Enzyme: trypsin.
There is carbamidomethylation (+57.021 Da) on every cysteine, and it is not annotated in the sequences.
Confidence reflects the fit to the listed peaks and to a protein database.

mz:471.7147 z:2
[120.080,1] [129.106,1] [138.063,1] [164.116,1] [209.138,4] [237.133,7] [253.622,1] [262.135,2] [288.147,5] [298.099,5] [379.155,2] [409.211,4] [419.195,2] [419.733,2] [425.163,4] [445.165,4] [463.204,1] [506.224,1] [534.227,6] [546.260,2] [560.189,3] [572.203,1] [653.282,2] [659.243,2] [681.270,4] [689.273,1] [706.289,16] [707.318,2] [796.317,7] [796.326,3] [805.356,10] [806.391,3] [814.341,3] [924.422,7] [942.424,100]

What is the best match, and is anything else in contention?
HVCHFDK
Reliability: 99%

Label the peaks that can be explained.
706.289 -> y5; 805.356 -> y6; 796.317 -> b6; 237.133 -> b2; 534.227 -> b4; 409.211 -> y3; 209.138 -> a2; 560.189 -> int CHFD; 262.135 -> y2; 379.155 -> b3-H2O; 546.260 -> y4; 506.224 -> a4; 120.080 -> immonium F; 689.273 -> y5-NH3; 463.204 -> prec-NH3²⁺

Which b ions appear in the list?
b2, b4 and b6.

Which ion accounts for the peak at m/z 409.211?
The ion observed at m/z 409.211 is y3. It represents the last 3 residues (FDK), charge 1+.

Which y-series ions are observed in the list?
y2, y3, y4, y5 and y6.

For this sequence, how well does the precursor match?
The calculated m/z comes out at 471.7162, for an error of -3.1 ppm.